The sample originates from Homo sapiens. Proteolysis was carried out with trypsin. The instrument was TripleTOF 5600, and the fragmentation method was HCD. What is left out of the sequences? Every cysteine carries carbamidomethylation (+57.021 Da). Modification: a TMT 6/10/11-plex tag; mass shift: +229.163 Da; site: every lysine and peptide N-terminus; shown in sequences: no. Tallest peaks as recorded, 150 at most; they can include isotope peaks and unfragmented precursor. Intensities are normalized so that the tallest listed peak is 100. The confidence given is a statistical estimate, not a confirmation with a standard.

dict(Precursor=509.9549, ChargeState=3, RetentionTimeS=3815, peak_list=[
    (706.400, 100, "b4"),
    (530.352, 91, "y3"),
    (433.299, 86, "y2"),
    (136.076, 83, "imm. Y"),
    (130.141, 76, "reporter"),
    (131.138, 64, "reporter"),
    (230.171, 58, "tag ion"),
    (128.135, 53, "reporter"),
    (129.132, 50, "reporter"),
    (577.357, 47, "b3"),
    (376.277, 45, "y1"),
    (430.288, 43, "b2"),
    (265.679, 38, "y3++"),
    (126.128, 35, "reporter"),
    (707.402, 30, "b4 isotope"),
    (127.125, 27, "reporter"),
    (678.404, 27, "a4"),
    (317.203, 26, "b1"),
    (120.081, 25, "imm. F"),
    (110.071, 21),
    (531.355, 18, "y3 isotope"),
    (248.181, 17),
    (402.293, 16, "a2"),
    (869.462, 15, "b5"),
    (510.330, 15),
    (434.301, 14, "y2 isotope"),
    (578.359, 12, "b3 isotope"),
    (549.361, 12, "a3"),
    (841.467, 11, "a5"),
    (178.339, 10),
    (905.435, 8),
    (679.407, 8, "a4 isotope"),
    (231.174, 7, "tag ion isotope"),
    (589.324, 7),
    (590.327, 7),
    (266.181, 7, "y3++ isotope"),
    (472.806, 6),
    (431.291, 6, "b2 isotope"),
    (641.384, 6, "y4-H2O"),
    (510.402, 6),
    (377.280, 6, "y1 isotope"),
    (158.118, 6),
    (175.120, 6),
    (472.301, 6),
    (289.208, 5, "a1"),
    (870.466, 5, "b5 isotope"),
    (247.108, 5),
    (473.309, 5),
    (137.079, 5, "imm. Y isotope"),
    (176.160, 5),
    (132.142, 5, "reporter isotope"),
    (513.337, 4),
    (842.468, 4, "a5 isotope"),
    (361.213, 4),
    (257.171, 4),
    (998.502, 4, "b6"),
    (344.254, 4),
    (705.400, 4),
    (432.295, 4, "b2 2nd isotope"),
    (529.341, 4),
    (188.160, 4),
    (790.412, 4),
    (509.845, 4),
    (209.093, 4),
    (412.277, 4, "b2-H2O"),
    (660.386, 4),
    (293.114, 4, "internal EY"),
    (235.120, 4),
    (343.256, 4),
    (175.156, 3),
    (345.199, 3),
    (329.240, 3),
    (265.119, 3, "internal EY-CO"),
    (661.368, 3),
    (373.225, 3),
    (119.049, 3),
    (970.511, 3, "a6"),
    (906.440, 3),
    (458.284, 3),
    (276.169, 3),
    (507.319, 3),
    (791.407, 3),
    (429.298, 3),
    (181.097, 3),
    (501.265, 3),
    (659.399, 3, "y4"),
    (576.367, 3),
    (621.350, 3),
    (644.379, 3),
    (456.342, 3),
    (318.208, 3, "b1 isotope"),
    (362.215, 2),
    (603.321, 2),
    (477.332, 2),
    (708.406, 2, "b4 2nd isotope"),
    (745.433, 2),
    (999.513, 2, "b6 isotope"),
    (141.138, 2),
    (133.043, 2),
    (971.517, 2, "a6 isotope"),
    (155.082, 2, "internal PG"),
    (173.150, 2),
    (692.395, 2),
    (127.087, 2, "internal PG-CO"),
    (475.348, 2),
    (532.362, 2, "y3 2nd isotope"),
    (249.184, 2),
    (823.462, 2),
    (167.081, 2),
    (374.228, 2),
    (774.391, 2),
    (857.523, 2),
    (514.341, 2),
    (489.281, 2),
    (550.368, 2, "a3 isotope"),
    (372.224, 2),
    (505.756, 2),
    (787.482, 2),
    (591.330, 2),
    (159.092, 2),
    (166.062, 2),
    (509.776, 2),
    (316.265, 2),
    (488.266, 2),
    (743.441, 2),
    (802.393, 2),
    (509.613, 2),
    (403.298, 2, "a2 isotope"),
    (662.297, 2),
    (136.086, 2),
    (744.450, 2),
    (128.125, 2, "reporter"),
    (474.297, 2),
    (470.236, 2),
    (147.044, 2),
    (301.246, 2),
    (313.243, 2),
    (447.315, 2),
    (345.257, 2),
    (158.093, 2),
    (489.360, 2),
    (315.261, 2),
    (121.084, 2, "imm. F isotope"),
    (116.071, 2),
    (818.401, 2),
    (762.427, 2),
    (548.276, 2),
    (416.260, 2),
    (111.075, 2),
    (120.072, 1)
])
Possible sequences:
1. SIFEYEPGK: confident, 99%
Mods: only the fixed ones; Molecular formula: C66[13C]8H112N12[15N]2O20; Monoisotopic mass: 1526.8386 Da; Share of listed intensity explained: 79%; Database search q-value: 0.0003; Protein match: Sorbin and SH3 domain-containing protein 2 (SORBS2, O94875); Organism: Homo sapiens; Neutral mass: 1526.843 Da; Residues the ladder does not order: none